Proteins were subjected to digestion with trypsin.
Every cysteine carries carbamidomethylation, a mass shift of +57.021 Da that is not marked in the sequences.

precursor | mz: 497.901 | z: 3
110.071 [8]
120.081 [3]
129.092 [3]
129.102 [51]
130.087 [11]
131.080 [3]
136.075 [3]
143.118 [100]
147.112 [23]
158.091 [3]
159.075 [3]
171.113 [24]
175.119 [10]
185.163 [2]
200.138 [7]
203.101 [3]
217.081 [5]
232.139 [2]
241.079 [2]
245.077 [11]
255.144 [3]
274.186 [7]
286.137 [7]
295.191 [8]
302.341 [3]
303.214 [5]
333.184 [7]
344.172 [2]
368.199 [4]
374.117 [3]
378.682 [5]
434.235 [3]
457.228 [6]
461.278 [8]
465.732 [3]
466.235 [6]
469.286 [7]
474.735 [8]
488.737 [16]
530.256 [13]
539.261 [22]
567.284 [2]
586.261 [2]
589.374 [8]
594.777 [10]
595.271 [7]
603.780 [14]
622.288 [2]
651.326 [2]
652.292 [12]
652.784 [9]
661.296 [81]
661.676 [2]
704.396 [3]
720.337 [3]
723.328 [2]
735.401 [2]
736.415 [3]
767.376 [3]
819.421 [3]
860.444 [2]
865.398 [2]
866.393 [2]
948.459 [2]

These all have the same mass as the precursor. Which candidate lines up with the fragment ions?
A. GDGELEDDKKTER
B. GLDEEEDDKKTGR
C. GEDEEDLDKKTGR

B, i.e. GLDEEEDDKKTGR. Matched b and y ions: 3 for A, 15 for B and 7 for C.

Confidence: 99%
Peaks accounted for: 131.080: int(TG-CO), 143.118: a2, 158.091: y1-NH3, 159.075: int(TG), 171.113: b2, 175.119: y1, 217.081: int(DE-CO), 232.139: y2, 245.077: int(DE), 286.137: b3, 295.191: y5++, 333.184: y3, 374.117: int(DEE), 461.278: y4, 465.732: y8-H2O++, 466.235: y8-NH3++, 474.735: y8++, 530.256: y9-H2O++, 539.261: y9++, 589.374: y5, 594.777: y10-H2O++, 595.271: y10-NH3++, 603.780: y10++, 652.292: y11-H2O++, 652.784: y11-NH3++, 661.296: y11++, 704.396: y6, 819.421: y7, 948.459: y8